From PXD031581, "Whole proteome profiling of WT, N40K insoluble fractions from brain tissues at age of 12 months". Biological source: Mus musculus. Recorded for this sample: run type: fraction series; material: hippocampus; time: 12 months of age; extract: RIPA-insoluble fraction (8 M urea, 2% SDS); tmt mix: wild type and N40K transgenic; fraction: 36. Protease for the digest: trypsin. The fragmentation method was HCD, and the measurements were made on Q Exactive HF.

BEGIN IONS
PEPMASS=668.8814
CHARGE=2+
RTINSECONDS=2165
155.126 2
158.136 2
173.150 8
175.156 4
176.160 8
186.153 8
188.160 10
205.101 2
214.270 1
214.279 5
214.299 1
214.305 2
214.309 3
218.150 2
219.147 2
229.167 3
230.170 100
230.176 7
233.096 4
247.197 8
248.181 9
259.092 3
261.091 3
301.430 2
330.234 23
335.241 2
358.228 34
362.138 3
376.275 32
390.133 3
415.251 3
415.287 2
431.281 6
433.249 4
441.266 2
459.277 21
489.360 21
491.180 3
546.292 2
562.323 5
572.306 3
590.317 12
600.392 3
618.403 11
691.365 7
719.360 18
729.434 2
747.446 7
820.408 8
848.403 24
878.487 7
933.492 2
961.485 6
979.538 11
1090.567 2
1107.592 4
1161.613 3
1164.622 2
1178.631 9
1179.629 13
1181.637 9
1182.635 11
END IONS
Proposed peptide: [+229.1629]-QTMEELK[+229.1629] (confidence 99%)
Modified residues: a TMT 6/10/11-plex tag on the N-terminus and a TMT 6/10/11-plex tag on K7
Precursor error: +0.6 ppm
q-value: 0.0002
Ion assignments: y1 376.275, y2 489.360, y3 618.403, y4 747.446, y5 878.487, y6 979.538, b1 358.228, b2 459.277, b3 590.317, b4 719.360, b5 848.403, b6 961.485, y3-H2O 600.392, y4-H2O 729.434, b2-H2O 441.266, b3-H2O 572.306, a1 330.234, a2 431.281, a3 562.323, a4 691.365, a5 820.408, a6 933.492, internal TM-CO 205.101, internal TM 233.096, internal EE 259.092, internal ME 261.091, internal TME 362.138, internal MEE 390.133, internal TMEE 491.180, tag ion 230.170